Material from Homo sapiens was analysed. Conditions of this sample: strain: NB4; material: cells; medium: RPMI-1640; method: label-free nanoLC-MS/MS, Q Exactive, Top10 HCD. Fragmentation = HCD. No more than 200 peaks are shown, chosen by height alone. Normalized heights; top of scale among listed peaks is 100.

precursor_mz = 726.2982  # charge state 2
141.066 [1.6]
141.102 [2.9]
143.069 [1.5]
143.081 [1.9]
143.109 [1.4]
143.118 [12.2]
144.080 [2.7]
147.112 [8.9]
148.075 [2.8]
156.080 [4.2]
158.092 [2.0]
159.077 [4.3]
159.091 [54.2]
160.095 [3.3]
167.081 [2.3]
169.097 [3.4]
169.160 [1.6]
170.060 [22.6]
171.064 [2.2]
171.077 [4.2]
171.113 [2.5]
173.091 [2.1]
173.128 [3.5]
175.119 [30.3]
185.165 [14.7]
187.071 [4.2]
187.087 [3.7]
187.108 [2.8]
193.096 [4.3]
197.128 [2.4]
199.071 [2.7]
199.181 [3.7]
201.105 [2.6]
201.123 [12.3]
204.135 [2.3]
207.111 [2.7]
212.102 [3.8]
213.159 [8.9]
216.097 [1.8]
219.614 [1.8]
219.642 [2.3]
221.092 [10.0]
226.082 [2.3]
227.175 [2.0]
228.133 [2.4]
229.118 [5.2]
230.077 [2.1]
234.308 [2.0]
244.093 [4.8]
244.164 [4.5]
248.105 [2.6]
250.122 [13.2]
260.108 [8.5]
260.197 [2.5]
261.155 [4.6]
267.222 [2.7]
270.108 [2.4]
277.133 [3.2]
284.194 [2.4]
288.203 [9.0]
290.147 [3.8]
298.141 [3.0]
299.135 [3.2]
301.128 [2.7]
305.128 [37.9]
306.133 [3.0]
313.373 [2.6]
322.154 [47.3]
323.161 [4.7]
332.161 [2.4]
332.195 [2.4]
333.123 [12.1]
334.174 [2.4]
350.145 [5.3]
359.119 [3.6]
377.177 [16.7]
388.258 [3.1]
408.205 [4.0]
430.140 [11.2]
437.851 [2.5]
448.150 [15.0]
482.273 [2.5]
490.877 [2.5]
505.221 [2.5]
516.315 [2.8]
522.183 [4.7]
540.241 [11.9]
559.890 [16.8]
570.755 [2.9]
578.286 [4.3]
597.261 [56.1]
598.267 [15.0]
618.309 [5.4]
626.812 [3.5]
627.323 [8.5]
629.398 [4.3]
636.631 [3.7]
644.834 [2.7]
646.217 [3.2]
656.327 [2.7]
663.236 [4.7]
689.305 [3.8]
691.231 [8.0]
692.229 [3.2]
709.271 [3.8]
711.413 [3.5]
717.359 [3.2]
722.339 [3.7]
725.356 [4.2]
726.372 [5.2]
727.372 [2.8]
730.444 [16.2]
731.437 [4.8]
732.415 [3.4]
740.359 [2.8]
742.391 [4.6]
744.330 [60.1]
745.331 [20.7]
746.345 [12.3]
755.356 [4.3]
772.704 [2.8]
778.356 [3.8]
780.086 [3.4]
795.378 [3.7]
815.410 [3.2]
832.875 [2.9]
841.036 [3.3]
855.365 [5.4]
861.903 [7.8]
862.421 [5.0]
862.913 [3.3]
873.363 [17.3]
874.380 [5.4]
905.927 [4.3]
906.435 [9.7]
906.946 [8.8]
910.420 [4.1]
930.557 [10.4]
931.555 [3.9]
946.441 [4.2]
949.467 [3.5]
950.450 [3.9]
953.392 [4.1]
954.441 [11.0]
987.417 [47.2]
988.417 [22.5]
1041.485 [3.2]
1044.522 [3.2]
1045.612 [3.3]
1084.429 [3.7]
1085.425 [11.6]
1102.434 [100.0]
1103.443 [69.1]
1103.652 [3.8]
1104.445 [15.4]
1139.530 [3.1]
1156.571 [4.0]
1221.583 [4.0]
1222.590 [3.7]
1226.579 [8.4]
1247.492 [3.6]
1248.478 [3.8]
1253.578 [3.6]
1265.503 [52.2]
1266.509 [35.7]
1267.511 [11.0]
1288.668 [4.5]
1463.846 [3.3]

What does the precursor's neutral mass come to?
1450.582 Da, where the mass equals 2 times (m/z − 1.00728).

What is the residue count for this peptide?
The peptide has 11 residues.

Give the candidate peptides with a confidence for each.
WYDNEFGYSN(+0.98)R
Conf.: high, 99%
Not ruled out: none

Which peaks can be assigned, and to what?
1102.434 y9; 1103.443 y9 13C; 744.330 y6; 597.261 y5; 159.091 imm. W; 1265.503 y10; 322.154 a2; 987.417 y8; 1266.509 y10 13C; 175.119 y1; 988.417 y8 13C; 745.331 y6 13C; 873.363 y7; 377.177 y3; 1104.445 y9 13C2; 598.267 y5 13C; 540.241 y4; 1085.425 y9-NH3; 1267.511 y10 13C2; 221.092 internal GY; 691.231 b5-NH3; 855.365 y7-H2O; 350.145 b2; 244.093 internal NE; 522.183 internal YDNE; 323.161 a2 13C; 193.096 internal GY-CO; 290.147 y2; 1248.478 y10-NH3; 1084.429 y9-H2O; 359.119 internal DNE; 1247.492 y10-H2O; 160.095 imm. W 13C; 692.229 b5-NH3 13C; 299.135 y5²⁺; 226.082 internal NE-H2O; 230.077 internal DN; 158.092 y1-NH3; 216.097 internal NE-CO

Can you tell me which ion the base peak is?
Peak m/z 1102.434 -> y9: the last 9 residues (DNEFGYSNR), charge 1+.

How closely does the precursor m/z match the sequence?
Referenced to the computed m/z of 726.2968, the error is +2.0 ppm.

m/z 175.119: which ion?
The signal at m/z 175.119 is annotated y1: the last residue (R), charge 1+.